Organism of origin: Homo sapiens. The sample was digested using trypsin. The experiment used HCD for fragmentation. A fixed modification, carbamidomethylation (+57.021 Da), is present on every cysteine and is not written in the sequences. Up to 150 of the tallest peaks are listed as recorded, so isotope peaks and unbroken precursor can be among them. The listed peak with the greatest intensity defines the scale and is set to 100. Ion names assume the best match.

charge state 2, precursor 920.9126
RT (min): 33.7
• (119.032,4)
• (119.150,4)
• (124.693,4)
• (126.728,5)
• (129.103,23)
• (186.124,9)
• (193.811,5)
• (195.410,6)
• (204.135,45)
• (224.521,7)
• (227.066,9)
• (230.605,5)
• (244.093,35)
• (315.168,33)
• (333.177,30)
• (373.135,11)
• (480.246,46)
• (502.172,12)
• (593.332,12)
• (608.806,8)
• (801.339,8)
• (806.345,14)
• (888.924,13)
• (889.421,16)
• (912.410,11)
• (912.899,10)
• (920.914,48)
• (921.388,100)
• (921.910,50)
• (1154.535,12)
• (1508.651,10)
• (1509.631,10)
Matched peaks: 204.135 y2 | 333.177 y3 | 480.246 y4 | 593.332 y5 | 1154.535 y9 | 244.093 b2 | 373.135 b3 | 801.339 b7 | 1508.651 b12 | 129.103 y1-H2O | 186.124 y2-H2O | 315.168 y3-H2O | 227.066 b2-NH3 | 920.914 precursor 2+
Top hit: DQEEGKNHM(ox)YLFEGK
Match confidence: 99%
Elemental formula: C79H117N21O28S; Calculated monoisotopic mass: 1839.8098 Da; Backbone bonds with an ion: 8 of 14; From protein: Chromodomain-helicase-DNA-binding protein 1-like (CHD1L, Q86WJ1); Location: 564-578; Taxon: Homo sapiens; Residues whose order the peaks leave open: D1-Q2, E4-K6, H8-Y10, G14-K15